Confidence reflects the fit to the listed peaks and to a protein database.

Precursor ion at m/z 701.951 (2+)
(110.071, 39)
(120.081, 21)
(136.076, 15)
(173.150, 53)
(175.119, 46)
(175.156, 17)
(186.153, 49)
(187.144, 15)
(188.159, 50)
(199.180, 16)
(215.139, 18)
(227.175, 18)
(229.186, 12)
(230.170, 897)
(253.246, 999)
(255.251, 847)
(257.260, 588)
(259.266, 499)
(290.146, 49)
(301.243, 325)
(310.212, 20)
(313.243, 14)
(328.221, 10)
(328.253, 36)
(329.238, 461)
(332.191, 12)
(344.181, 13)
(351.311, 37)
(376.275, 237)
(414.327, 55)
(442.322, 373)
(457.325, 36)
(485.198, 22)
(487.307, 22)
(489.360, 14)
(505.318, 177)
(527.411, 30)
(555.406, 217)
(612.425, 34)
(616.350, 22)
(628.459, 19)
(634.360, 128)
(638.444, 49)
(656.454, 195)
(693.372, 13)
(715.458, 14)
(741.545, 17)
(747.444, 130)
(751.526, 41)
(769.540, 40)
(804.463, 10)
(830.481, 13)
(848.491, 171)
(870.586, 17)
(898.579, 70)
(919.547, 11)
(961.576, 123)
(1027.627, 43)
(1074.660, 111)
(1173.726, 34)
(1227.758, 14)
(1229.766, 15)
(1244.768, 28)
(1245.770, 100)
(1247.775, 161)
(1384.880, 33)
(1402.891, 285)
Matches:
1) [TMT6plex]-VLLTLEEK[TMT6plex]: 0.99
Modifications: a TMT 6/10/11-plex tag on the N-terminus and a TMT 6/10/11-plex tag on K8
Formula: C59[13C]8H117N11[15N]2O18
Monoisotopic mass: 1401.8849 Da
Share of listed intensity explained: 52%
Bonds covered: 7 of 7
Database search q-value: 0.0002
Residues whose order the peaks leave open: none
Fragment matches:
230.17  intact tag
301.24  a(1)
310.21  internal LLT-18
328.22  internal LLT
329.24  b(1)
344.18  internal TLE
376.28  y(1)
414.33  a(2)
442.32  b(2)
487.31  y(2)-18
505.32  y(2)
527.41  a(3)
555.41  b(3)
616.35  y(3)-18
628.46  a(4)
634.36  y(3)
638.44  b(4)-18
656.45  b(4)
741.55  a(5)
747.44  y(4)
751.53  b(5)-18
769.54  b(5)
830.48  y(5)-18
848.49  y(5)
870.59  a(6)
898.58  b(6)
961.58  y(6)
1027.63  b(7)
1074.66  y(7)
1402.89  p

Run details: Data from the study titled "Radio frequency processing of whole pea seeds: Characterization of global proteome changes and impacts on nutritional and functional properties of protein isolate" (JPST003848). Organism: Lathyrus oleraceus subsp. oleraceus. The sample: material: seed protein isolate. Protein cleavage by trypsin. Source instrument: Q Exactive.